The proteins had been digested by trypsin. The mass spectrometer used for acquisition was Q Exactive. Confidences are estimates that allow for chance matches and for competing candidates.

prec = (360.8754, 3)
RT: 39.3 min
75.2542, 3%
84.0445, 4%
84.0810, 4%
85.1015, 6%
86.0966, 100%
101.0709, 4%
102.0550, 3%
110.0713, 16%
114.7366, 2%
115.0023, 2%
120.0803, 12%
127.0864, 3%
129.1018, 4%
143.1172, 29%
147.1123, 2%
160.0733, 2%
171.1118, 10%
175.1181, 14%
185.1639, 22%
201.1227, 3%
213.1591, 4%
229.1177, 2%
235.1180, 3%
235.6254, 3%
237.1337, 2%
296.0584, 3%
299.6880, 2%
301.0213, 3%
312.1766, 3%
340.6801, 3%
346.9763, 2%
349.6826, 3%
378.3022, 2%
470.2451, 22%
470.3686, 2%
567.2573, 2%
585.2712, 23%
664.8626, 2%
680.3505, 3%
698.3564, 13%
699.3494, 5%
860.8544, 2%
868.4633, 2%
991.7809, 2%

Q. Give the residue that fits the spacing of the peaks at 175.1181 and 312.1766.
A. Taking the difference yields 137.0585, in agreement with histidine (H), residue mass 137.0589.

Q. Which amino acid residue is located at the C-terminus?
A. It is arginine (R).

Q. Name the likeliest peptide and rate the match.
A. VLGLLDGTHR - 99%

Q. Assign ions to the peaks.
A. 86.0966 is L/I immonium | 110.0713 is H immonium | 143.1172 is int LG-CO | 171.1118 is int LG | 175.1181 is y(1) | 185.1639 is a(2) | 201.1227 is int LD-CO | 213.1591 is b(2) | 229.1177 is int LD | 235.6254 is y(4)^2 | 312.1766 is y(2) | 340.6801 is y(6)-H2O^2 | 349.6826 is y(6)^2 | 470.2451 is y(4) | 567.2573 is y(5)-H2O | 585.2712 is y(5) | 680.3505 is y(6)-H2O | 698.3564 is y(6) | 868.4633 is y(8)